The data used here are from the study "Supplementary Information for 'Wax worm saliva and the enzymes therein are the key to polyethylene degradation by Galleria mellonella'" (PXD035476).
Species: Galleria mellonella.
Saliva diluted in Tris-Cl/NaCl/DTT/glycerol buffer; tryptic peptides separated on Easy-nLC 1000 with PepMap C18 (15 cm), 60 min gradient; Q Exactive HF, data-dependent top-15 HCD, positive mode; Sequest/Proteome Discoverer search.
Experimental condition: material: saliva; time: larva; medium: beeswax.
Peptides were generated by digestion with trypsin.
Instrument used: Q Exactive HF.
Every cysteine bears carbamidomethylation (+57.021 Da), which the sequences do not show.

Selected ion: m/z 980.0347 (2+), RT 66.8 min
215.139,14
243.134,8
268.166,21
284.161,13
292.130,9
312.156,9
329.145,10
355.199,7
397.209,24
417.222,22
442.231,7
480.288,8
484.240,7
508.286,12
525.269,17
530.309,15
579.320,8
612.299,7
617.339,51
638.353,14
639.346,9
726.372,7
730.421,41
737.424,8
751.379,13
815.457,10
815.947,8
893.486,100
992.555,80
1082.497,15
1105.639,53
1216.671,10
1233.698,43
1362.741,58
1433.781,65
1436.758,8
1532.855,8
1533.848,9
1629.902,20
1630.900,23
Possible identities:
* ELSPVAEQLVYLSLGNAR: 0.99
Precursor error: +3.9 ppm; Share of listed intensity explained: 88%; From protein: Apolipophorin isoform X1 (LOC113521068, A0A6J1X726); Residues whose order the peaks leave open: E1-L2, G15-R18
Assigned peaks: {"y8": 893.486, "y9": 992.555, "y13": 1433.781, "y12": 1362.741, "y10": 1105.639, "y6": 617.339, "y11": 1233.698, "y7": 730.421, "int. PVAE": 397.209, "y15 isotope": 1630.900, "y4": 417.222, "int. PVA": 268.166, "y15": 1629.902, "int. PVAEQ": 525.269, "y5": 530.309, "int. PVAEQL": 638.353, "a2": 215.139, "int. SPV": 284.161, "y11-NH3": 1216.671, "int. AEQ": 329.145, "y15^2": 815.457, "b3-H2O": 312.156, "y14 isotope": 1533.848, "y14": 1532.855, "b2": 243.134, "b6-H2O": 579.320, "int. SPVA": 355.199, "int. AEQL": 442.231, "b7": 726.372}